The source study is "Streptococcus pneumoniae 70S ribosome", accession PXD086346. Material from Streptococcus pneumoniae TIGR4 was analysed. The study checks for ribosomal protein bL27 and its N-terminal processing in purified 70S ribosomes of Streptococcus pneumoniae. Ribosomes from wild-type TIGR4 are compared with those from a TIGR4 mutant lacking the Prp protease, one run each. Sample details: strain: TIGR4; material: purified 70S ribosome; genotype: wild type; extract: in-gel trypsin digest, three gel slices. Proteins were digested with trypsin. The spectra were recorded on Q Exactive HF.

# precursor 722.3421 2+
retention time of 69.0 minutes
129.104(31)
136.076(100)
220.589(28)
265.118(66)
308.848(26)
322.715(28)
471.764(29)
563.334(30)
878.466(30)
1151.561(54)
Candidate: YESGESIDQLFR - 0.90
PTMs: none
Bond coverage: 3 of 11
Protein match: ABC transporter, ATP-binding protein (SP_1715, A0A0H2UR55)
Taxon: Streptococcus pneumoniae
Measured neutral mass: 1442.670 Da
Ion assignments:
| m/z | ion |
|---|---|
| 136.076 | imm Y |
| 265.118 | a2+ |
| 563.334 | y4+ |
| 878.466 | y7+ |
| 1151.561 | y10+ |